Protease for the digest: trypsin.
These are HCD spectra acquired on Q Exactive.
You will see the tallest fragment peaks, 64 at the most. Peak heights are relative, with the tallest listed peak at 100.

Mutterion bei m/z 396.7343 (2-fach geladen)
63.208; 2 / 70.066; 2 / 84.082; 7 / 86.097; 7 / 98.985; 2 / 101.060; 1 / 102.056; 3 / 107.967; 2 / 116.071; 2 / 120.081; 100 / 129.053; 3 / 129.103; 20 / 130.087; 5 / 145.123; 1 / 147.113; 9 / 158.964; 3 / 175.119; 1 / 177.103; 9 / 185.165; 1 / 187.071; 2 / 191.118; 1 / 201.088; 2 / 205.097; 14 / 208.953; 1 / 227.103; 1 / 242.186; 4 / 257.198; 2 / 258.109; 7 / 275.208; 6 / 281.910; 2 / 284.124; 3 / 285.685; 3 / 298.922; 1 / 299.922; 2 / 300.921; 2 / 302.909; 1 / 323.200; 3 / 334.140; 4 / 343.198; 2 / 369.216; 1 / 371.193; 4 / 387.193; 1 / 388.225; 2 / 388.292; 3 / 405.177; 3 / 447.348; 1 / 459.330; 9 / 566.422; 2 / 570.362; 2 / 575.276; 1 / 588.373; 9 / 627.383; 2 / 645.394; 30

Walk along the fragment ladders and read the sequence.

The precursor has m/z 396.7343 and charge 2+, which gives a neutral mass of 791.454 Da.

The y series is read from the C-terminus and starts from water plus a proton (19.018):
y1 147.113: +128.095 = K
y2 275.208: +128.095 = K
y3 388.292: +113.084 = L/I
y4 459.330: +71.038 = A
y5 588.373: +129.043 = E
y6 645.394: +57.021 = G
MH+ exceeds the last y ion by 147.07, corresponding to F

b ladder (N-terminus first), start = proton (1.007):
b2 205.097: +204.090 = a gap consistent with F + G
b3 334.140: +129.043 = E
b4 405.177: +71.037 = A
Subtracting water and the last b ion from MH+: 369.27 = a gap that this step does not resolve

The match is the peptide FGEALKK. Its calculated mass is 791.454 Da. These steps cannot tell L from I.

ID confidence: very strong, 99%
Ion assignments: 84.08 -> K-NH3 immonium, 86.10 -> L/I immonium, 102.06 -> E immonium, 120.08 -> F immonium, 129.10 -> y1-H2O, 130.09 -> y1-NH3, 147.11 -> y1, 177.10 -> a2, 187.07 -> internal GE, 201.09 -> internal EA, 205.10 -> b2, 242.19 -> internal LK, 257.20 -> y2-H2O, 258.11 -> internal GEA, 275.21 -> y2, 285.69 -> y5-H2O(2+), 323.20 -> y6(2+), 334.14 -> b3, 371.19 -> internal GEAL, 388.23 -> prec-NH3(2+), 388.29 -> y3, 405.18 -> b4, 459.33 -> y4, 570.36 -> y5-H2O, 588.37 -> y5, 627.38 -> y6-H2O, 645.39 -> y6